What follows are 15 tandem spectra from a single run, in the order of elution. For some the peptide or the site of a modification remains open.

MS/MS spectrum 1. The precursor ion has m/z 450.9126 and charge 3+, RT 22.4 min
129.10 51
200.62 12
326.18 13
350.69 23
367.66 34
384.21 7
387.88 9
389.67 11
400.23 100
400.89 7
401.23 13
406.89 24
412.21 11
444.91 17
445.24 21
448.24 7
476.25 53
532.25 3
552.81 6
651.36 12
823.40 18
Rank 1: RPGKPDGDKPAGR 90%
Matched peaks: 200.62 (y4^2+); 326.18 (b6^2+); 350.69 (y7^2+); 400.23 (y4); 412.21 (b8^2+); 444.91 (prec-H2O^3+); 445.24 (prec-NH3^3+); 476.25 (b9^2+); 651.36 (b6); 823.40 (b8)

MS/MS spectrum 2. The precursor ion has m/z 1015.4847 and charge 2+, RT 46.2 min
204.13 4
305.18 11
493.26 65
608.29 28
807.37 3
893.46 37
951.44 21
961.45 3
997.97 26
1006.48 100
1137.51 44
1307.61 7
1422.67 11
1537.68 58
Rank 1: FRTESGESKDATIDTSTGK 90%
Matched peaks: 204.13 (y2); 305.18 (y3); 493.26 (y5); 608.29 (y6); 807.37 (b7); 893.46 (y9); 1006.48 (prec-H2O^2+); 1137.51 (b10); 1422.67 (b13)

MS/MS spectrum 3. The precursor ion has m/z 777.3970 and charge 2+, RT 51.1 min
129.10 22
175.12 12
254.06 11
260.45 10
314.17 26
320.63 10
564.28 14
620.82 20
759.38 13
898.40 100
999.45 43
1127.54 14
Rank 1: VVDLKTPGSEESHR 90%
Matched peaks: 175.12 (y1); 314.17 (b3); 564.28 (y10^2+); 620.82 (y11^2+); 898.40 (y8); 999.45 (y9); 1127.54 (y10)

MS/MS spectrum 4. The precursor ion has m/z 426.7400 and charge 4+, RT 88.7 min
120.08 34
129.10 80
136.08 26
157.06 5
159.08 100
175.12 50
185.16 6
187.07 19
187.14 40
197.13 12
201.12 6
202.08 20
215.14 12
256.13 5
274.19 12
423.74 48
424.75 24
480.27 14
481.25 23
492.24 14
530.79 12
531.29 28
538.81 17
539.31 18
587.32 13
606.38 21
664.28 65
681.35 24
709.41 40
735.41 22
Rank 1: KTIGMLVDHGIQHVR 99%
Matched peaks: 175.12 (y1); 274.19 (y2); 423.74 (y7^2+); 481.25 (y8^2+); 530.79 (y9^2+); 531.29 (b5); 539.31 (y4); 587.32 (y10^2+); 681.35 (y12^2+); 709.41 (y6)

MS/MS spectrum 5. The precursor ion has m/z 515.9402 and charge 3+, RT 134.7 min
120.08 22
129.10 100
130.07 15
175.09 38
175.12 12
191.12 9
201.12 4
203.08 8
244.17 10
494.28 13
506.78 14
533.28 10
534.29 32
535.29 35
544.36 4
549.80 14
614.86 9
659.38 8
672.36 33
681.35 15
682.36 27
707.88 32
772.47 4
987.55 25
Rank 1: MADLQSQLDKLQR 99%
Matched peaks: 175.09 (a2); 175.12 (y1); 203.08 (b2); 494.28 (y8^2+); 544.36 (y4); 614.86 (y10^2+); 659.38 (y5); 672.36 (y11^2+); 707.88 (y12^2+); 772.47 (y6); 987.55 (y8)

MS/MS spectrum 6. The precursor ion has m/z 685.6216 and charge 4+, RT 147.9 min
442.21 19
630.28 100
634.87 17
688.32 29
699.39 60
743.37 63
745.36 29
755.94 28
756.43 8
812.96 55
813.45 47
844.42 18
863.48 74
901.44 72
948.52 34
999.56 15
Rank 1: RQTDELTGLTNIEVLDVKDRPAAGK 90%
Matched peaks: 442.21 (b8-H2O^2+); 630.28 (b5); 634.87 (y12^2+); 699.39 (y13^2+); 743.37 (b6); 755.94 (y14^2+); 812.96 (y15^2+); 844.42 (b7); 863.48 (y16^2+); 901.44 (b8); 948.52 (y18^2+)

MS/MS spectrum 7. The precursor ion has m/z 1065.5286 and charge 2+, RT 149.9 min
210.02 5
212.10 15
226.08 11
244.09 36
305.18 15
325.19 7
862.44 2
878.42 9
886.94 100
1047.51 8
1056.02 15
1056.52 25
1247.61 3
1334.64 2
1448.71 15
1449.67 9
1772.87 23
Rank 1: ENIPNINSTHFSVEEISAK at M+1 90%
Matched peaks: 212.10 (int PN); 226.08 (b2-H2O); 244.09 (b2); 305.18 (y3); 325.19 (int NIP); 862.44 (y8); 878.42 (y16-NH3^2+); 886.94 (y16^2+); 1056.02 (prec-H2O^2+); 1056.52 (prec-NH3^2+); 1247.61 (y11); 1334.64 (y12); 1448.71 (y13); 1772.87 (y16)

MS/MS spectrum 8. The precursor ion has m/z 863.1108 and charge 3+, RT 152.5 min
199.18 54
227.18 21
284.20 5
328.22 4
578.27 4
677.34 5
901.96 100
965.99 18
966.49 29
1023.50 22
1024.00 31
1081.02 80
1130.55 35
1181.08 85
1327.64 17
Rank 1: LITVDDQPC(+57.02)SVTTLRDITQQQR 90%
Matched peaks: 199.18 (a2); 227.18 (b2); 328.22 (b3); 901.96 (y15^2+); 965.99 (y16^2+); 966.49 (y16^2+ iso1); 1023.50 (y17^2+); 1024.00 (y17^2+ iso1); 1081.02 (y18^2+); 1130.55 (y19^2+); 1181.08 (y20^2+)

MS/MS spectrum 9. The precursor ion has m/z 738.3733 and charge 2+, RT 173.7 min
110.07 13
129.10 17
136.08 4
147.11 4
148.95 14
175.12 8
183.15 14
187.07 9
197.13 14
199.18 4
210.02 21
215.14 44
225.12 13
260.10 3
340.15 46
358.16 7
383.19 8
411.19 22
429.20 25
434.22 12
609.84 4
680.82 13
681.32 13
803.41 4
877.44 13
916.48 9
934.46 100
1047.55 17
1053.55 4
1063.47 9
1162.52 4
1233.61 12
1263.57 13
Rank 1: EIDALGGAMALATDK 99%
Matched peaks: 129.10 (y1-H2O); 147.11 (y1); 187.07 (int DA); 215.14 (a2); 225.12 (b2-H2O); 260.10 (int GAM); 340.15 (b3-H2O); 358.16 (b3); 411.19 (b4-H2O); 429.20 (b4); 434.22 (y4); 877.44 (y9); 934.46 (y10); 1047.55 (y11); 1233.61 (y13)

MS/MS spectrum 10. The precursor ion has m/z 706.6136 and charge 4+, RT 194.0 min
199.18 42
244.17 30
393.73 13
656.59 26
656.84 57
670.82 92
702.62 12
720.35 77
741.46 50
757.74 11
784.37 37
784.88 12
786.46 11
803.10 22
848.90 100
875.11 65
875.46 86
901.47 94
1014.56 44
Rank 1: AESEHYRPVAEAVQELLDEGRLSPK 90%
Matched peaks: 244.17 (y2); 393.73 (y7^2+); 656.59 (y23^4+); 656.84 (y23^4+ iso1); 670.82 (b12^2+); 720.35 (b13^2+); 784.37 (b14^2+); 786.46 (y7); 803.10 (y21^3+); 848.90 (b15^2+); 875.11 (y23^3+); 901.47 (y8); 1014.56 (y9)

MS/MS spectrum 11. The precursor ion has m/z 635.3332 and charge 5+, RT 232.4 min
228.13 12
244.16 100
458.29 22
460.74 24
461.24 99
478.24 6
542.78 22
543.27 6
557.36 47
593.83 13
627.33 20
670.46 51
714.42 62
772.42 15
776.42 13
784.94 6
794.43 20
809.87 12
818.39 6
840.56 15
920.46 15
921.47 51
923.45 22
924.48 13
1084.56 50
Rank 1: AKFMGPEGVGNDSISQIAQNASEGLLVTLPK at M+1 50%; alternatively AKFMGPEGVGNDSISQIAKDASEGLLVTLPK 40%
More than one peptide fits the precursor and some of the fragments.
Matched peaks, taking the likeliest candidate: 244.16 (y2); 458.29 (y4); 478.24 (b4); 557.36 (y5); 670.46 (y6); 809.87 (b16^2+); 818.39 (b8); 840.56 (y8)

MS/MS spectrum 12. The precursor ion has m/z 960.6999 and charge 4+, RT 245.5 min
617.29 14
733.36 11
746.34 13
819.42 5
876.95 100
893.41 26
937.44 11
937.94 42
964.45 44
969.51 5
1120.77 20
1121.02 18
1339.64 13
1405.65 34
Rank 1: QIAEQYPDLANGIEVTDDVFESPAC(+57.02)IAFEQAENR 60%
Matched peaks: 617.29 (y5); 733.36 (b6); 746.34 (y6); 893.41 (y7); 964.45 (y8); 1405.65 (y12)

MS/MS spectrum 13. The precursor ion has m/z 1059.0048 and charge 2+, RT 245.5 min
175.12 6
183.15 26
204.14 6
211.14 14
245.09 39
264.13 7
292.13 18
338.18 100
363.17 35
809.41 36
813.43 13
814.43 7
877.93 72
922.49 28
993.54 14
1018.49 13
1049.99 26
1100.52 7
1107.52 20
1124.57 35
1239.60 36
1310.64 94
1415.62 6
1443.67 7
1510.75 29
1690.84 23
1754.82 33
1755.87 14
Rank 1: QYAPM(+15.99)SIADMALSLYAAER 99%
Matched peaks: 175.12 (y1); 245.09 (int PM(+15.99)); 264.13 (a2); 292.13 (b2); 363.17 (b3); 809.41 (y7); 877.93 (y16^2+); 922.49 (y8); 993.54 (y9); 1049.99 (prec-H2O^2+); 1124.57 (y10); 1239.60 (y11); 1310.64 (y12); 1510.75 (y14); 1690.84 (y16-CH4SO); 1754.82 (y16)

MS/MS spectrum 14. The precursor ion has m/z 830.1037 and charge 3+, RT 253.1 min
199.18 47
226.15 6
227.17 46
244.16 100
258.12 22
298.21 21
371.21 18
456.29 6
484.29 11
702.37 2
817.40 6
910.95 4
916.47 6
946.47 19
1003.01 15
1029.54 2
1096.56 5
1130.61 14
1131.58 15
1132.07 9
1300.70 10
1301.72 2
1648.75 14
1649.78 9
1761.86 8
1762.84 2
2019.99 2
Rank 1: ILAWLADEFEGLTLVDTNKDPK 99%
Matched peaks: 199.18 (a2); 226.15 (y2-H2O); 227.17 (b2); 244.16 (y2); 258.12 (int AW); 298.21 (b3); 371.21 (int LAW); 456.29 (a4); 484.29 (b4); 702.37 (y6); 817.40 (y7); 910.95 (y16^2+); 916.47 (y8); 946.47 (y17^2+); 1003.01 (y18^2+); 1029.54 (y9); 1130.61 (y10); 1131.58 (y20^2+); 1300.70 (y12)

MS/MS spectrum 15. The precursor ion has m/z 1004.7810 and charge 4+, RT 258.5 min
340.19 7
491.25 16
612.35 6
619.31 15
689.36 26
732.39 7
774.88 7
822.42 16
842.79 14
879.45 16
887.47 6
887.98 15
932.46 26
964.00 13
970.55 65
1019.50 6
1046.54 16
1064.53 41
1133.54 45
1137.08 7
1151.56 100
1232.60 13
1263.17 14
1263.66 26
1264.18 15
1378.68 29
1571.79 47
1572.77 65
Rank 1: LLHIHENIPGVLSEINKVFAENGINISGQFLQTNEK 90%
Matched peaks: 491.25 (y4); 612.35 (b11^2+); 619.31 (y5); 732.39 (y6); 879.45 (y7); 970.55 (b8); 1046.54 (y9-H2O); 1064.53 (y9); 1133.54 (y10-H2O); 1151.56 (y10); 1263.17 (b23^2+); 1378.68 (y12)

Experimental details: The sample comes from Pseudomonas putida KT2440. The digest was prepared with trypsin. What were the spectra measured on? LTQ Orbitrap XL.